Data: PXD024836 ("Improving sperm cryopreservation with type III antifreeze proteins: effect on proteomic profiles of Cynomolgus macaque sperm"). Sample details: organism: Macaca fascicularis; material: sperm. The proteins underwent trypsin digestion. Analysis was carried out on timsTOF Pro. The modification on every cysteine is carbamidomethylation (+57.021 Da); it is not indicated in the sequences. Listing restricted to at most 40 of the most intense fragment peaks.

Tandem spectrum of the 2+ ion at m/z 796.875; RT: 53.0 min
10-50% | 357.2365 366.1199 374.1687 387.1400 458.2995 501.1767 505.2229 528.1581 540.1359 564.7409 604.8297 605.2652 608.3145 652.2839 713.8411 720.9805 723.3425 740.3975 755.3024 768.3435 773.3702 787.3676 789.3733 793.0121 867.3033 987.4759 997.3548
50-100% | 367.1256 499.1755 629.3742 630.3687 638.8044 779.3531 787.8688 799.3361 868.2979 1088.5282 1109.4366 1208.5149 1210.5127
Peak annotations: 458.2995 y4; 629.3742 y6 +GN; 987.4759 y9 +DNE; 1088.5282 y10 +T; 505.2229 b4; 740.3975 y7-H2O; 787.8688 p-H2O 2+
Top candidate: N(deam)FLETDNEGNGILR (0.55); N(deam)FIETDNEGNGILR (0.10)
Leucine and isoleucine cannot be told apart here.
Measured neutral mass: 1591.735 Da